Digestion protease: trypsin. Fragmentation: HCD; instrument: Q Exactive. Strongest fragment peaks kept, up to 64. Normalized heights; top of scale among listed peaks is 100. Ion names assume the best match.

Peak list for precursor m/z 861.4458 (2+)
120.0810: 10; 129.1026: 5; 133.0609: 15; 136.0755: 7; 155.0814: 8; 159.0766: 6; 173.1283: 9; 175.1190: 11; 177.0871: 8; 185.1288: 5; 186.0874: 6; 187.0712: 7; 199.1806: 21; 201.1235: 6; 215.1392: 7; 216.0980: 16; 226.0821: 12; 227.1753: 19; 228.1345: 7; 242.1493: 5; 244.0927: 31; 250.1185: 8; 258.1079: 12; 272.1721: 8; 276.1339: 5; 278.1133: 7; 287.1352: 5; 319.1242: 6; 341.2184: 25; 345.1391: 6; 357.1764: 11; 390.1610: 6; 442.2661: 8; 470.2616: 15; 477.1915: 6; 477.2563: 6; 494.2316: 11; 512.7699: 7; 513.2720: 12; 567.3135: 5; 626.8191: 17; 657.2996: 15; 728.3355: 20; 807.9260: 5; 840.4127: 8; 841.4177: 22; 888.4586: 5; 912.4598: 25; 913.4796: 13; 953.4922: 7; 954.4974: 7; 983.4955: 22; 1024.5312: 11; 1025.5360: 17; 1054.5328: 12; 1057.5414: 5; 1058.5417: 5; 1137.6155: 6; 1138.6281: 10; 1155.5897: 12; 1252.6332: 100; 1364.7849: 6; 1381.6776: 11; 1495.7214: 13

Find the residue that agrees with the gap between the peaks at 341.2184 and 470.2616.
A residue mass of 129.0426, that of glutamate (E), matches the observed gap of 129.0432.

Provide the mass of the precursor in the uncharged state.
A neutral mass of 1720.877 Da follows from (m/z − 1.00728) × 2.

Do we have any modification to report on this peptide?
No, there is none to report.

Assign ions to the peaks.
y1 +R 175.1190 | y4 +GFD 494.2316 | y5 +Y 657.2996 | y6 +A 728.3355 | y7 +L 841.4177 | y8 +A 912.4598 | y9 +A 983.4955 | y10 +A 1054.5328 | y11 +T 1155.5897 | y12 +P 1252.6332 | y12²⁺ 626.8191 | y13 +E 1381.6776 | y14 +N 1495.7214 | b2 +IL 227.1753 | b3 +N 341.2184 | b4 +E 470.2616 | b5 +P 567.3135 | a2 199.1806 | a4 442.2661 | int AL 185.1288 | int NE-CO 216.0980 | int NE-H2O 226.0821 | int LN 228.1345 | int NE 244.0927 | int LNE 357.1764 | F immonium 120.0810 | Y immonium 136.0755

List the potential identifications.
ILNEPTAAALAYGFDR, confident

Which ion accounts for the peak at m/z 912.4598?
m/z 912.4598 is y8: the last 8 residues (ALAYGFDR), charge 1+.